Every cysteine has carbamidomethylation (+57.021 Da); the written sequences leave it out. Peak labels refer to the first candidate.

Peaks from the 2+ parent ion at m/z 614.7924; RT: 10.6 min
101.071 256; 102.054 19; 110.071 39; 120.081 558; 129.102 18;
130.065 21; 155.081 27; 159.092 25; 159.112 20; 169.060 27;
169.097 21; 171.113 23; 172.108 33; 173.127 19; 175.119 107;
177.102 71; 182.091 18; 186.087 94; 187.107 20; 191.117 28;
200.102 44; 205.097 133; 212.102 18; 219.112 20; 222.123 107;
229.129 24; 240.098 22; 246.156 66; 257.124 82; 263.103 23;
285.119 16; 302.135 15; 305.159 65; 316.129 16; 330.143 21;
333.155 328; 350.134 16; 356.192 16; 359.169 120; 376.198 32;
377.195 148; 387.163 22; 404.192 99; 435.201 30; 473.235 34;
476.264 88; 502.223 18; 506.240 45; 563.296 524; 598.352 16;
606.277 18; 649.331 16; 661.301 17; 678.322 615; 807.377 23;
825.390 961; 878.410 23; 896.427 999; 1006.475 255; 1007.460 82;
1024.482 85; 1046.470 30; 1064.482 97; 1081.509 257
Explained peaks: y8 896.43, y7 825.39, y6 678.32, imm F 120.08, y5 563.30, b3 333.16, y10 1081.51, imm Q 101.07, y9-H2O 1006.48, y3 377.20, b2 205.10, y1 175.12, b4 404.19, y10-NH3 1064.48, internal GQ 186.09, y4 476.26, y9 1024.48, internal GQA 257.12, y9-NH3 1007.46, a2 177.10, y2 246.16, a3 305.16, internal QA 200.10, internal QA-CO 172.11, a4 376.20, internal AF-CO 191.12, y2-NH3 229.13, y8-H2O 878.41, y7-H2O 807.38, internal FD 263.10, b4-NH3 387.16, internal SV-H2O 169.10, internal SV 187.11, internal AF 219.11, internal SV-CO 159.11, prec-NH3^2 606.28, y6-NH3 661.30, b3-NH3 316.13, internal FDS 350.13, internal DSV 302.14
Match: FGQAFDSVMAR
Estimated confidence: 99%
Alternatives: none
Elemental formula: C54H81N15O16S; Calculated monoisotopic mass: 1227.5706 Da; Precursor mass error: -0.3 ppm; Explained intensity: 90%; Measured neutral mass: 1227.570 Da

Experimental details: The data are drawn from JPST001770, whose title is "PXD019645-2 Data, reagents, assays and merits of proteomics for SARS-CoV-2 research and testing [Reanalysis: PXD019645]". The peptides result from digestion with trypsin. Instrument used: Orbitrap Fusion Lumos.